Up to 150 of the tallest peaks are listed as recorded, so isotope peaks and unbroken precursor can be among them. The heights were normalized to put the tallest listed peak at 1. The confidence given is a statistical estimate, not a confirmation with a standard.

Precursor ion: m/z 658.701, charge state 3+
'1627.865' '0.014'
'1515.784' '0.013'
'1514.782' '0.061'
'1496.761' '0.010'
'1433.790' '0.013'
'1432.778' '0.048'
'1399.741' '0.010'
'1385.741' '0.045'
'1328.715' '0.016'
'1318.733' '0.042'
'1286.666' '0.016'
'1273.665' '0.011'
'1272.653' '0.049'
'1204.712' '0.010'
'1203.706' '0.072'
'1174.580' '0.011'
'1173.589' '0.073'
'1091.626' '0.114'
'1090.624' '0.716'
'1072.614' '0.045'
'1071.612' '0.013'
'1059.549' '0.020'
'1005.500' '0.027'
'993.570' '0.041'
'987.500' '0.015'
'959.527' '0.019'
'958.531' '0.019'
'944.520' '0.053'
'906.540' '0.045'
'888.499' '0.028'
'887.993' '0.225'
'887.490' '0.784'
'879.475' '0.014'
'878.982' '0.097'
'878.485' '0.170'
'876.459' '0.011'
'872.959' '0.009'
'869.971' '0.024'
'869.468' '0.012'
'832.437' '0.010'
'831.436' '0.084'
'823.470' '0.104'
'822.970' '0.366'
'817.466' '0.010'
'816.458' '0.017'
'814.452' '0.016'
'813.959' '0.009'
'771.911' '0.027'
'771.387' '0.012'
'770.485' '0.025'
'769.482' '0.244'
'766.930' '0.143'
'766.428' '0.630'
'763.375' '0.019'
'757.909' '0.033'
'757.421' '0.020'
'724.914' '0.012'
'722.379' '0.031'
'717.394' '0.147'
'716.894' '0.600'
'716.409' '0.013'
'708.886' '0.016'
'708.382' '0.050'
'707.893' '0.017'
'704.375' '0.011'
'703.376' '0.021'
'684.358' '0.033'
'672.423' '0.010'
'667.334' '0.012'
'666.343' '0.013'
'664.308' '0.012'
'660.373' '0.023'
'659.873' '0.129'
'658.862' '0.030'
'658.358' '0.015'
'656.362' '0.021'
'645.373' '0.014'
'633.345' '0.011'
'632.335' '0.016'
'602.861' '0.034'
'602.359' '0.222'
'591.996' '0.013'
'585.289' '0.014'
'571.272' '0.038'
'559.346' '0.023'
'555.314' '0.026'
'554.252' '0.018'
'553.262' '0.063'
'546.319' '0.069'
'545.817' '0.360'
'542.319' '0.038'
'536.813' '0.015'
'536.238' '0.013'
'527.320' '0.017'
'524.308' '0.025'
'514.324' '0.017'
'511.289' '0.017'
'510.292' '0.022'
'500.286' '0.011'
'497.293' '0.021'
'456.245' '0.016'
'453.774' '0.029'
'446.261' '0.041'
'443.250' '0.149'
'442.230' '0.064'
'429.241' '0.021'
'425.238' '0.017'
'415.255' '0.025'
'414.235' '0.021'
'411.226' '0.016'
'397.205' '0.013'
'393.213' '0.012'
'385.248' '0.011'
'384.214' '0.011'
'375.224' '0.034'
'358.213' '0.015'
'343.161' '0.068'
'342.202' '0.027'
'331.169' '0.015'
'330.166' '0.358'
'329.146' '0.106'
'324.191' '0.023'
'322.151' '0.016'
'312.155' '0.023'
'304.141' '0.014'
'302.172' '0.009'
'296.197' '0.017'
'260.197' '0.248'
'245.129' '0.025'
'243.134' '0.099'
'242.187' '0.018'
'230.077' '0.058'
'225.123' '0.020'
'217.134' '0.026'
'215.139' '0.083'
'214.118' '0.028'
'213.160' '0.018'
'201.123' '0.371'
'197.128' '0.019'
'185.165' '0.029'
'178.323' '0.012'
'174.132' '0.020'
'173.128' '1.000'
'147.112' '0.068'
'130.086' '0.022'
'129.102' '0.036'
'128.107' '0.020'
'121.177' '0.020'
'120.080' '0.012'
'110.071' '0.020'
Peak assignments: 147.112 = y1, 260.197 = y2, 375.224 = y3, 446.261 = y4, 559.346 = y5, 672.423 = y6, 769.482 = y7, 385.248 = y7++, 906.540 = y8, 453.774 = y8++, 993.570 = y9, 497.293 = y9++, 1090.624 = y10, 545.817 = y10++, 1203.706 = y11, 602.359 = y11++, 1318.733 = y12, 1432.778 = y13, 716.894 = y13++, 766.428 = y14++, 822.970 = y15++, 887.490 = y16++, 591.996 = y16+++, 201.123 = b2, 330.166 = b3, 443.250 = b4, 542.319 = b5, 656.362 = b6, 771.387 = b7, 708.382 = b13++, 129.102 = y1-H2O, 130.086 = y1-NH3, 242.187 = y2-H2O, 1072.614 = y10-H2O, 536.813 = y10-H2O++, 707.893 = y13-H2O++, 757.421 = y14-H2O++, 757.909 = y14-NH3++, 813.959 = y15-H2O++, 814.452 = y15-NH3++, 878.485 = y16-H2O++, 312.155 = b3-H2O, 425.238 = b4-H2O, 524.308 = b5-H2O, 173.128 = a2, 302.172 = a3, 415.255 = a4, 514.324 = a5, 185.165 = internal LV-CO, 213.160 = internal LV, 214.118 = internal VN, 215.139 = internal IE-CO, 225.123 = internal IE-H2O, 230.077 = internal ND, 243.134 = internal IE, 304.141 = internal PSH-H2O, 322.151 = internal PSH, 324.191 = internal ELV-H2O, 329.146 = internal VND, 342.202 = internal ELV, 343.161 = internal NDL, 442.230 = internal LVND, 456.245 = internal ELVN, 510.292 = internal PLLAD, 645.373 = internal PSHPLL, 110.071 = immonium H, 174.132 = a2 iso1, 331.169 = b3 iso1, 546.319 = y10++ iso1, 602.861 = y11++ iso1, 708.886 = b13++ iso1, 717.394 = y13++ iso1, 766.930 = y14++ iso1, 770.485 = y7 iso1, 823.470 = y15++ iso1, 878.982 = y16-H2O++ iso1, 887.993 = y16++ iso1, 888.499 = y16++ iso2, 1091.626 = y10 iso1, 1204.712 = y11 iso1, 1433.790 = y13 iso1
Peptide call: SIELVNDLPSHPLLADLK
Confidence in the match: 99%
Chemical formula: C89H148N22O28; Calculated mass: 1973.0833 Da; Intensity explained: 85%; Order not fixed by the main ion series: S1-I2

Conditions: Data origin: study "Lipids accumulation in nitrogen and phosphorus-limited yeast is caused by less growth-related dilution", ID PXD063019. Species in the dataset: Yarrowia lipolytica and Rhodotorula toruloides. Sample conditions: strain: IFO0880; material: cells; method: label-free data-dependent acquisition, Orbitrap Fusion Lumos. Protease: trypsin. How were the ions fragmented? By HCD.